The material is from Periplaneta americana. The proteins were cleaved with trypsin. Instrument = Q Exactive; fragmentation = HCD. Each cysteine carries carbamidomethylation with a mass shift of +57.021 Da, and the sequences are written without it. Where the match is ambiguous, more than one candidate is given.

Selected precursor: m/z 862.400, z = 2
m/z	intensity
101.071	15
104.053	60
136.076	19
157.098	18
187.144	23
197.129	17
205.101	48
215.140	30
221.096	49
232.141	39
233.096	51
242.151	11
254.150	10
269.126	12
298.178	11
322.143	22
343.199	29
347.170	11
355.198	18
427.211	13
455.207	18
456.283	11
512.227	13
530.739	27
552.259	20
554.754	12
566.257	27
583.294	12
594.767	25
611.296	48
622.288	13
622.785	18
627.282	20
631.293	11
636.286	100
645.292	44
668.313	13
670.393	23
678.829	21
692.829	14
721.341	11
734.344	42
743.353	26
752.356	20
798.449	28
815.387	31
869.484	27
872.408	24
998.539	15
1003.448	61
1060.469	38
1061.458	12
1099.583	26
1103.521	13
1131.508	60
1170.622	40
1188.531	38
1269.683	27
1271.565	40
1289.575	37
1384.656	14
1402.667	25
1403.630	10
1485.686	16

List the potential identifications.
YGPHGVGFGMGAGTLTMA (very strong, 99%)

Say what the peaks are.
y(3) 322.143, b(2) 221.096, b(4) 455.207, b(5) 512.227, b(6) 611.296, b(7) 668.313, b(8) 815.387, b(9) 872.408, b(10) 1003.448, b(11) 1060.469, b(11)^2 530.739, b(12) 1131.508, b(12)^2 566.257, b(13) 1188.531, b(13)^2 594.767, b(14) 1289.575, b(14)^2 645.292, b(15) 1402.667, b(16)^2 752.356, b(14)-18 1271.565, b(14)-18^2 636.286, b(15)-18 1384.656, b(15)-18^2 692.829, b(16)-18 1485.686, b(16)-18^2 743.353, a(4) 427.211, internal-GV 157.098, internal-TL-28 187.144, internal-TL-18 197.129, internal-TM-28 205.101, internal-TL 215.140, internal-TM 233.096, internal-AGTL 343.199, immonium M 104.053, immonium Y 136.076

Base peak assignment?
Peak at m/z 636.286, assigned b(14)-18^2: the first 14 residues (YGPHGVGFGMGAGT), charge 2+ after loss of water.

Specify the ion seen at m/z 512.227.
The peak at m/z 512.227 is b(5): the first 5 residues (YGPHG), charge 1+.

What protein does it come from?
Muscle LIM protein Mlp84B (MLP84B, A0ABQ8TZW4), residues 467 to 484.